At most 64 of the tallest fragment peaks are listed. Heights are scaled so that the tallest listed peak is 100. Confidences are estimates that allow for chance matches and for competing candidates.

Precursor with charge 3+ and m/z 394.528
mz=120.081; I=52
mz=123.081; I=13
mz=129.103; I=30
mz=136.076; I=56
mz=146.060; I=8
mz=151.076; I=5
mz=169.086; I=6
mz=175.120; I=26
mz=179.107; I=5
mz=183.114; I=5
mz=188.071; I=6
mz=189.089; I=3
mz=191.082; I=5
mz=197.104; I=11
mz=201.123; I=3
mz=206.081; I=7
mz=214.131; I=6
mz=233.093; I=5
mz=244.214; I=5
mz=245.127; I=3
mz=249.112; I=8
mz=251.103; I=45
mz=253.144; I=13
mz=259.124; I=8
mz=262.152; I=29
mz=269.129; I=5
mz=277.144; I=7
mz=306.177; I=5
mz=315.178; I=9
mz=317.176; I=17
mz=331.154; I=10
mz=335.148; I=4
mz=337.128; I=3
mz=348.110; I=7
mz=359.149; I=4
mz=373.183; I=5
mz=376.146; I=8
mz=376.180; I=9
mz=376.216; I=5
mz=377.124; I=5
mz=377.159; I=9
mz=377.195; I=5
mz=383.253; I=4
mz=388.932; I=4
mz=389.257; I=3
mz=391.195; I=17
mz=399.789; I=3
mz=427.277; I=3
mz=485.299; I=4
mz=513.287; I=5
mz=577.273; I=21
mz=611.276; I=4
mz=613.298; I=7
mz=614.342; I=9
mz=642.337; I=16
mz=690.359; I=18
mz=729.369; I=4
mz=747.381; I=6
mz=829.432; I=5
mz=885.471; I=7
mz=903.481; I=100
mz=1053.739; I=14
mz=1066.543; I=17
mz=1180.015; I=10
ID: DYGRLWESR
Probability correct: 99%
PTMs: none | Formula: C52H76N16O16 | Share of listed intensity explained: 47% | Backbone bonds with an ion: 7 of 8 | Taxon: Homo sapiens | Neutral mass: 1180.562 Da
Identified fragments:
903.48 y7
136.08 imm Y
251.10 a2
262.15 y2
175.12 y1
577.27 y4
690.36 y5
391.20 y3
1066.54 y8
885.47 y7-H2O
214.13 int GR
377.20 int YGR
829.43 y6-NH3
373.18 y3-H2O
245.13 y2-NH3

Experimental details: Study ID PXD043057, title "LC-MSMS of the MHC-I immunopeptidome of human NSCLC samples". The sample was sourced from Homo sapiens. The sample: material: lung tumor tissue; clinical group: non-small cell lung carcinoma; extract: MHC class I immunoprecipitation (W6/32), eluted peptides. Protease: none. The data come from orbitrap.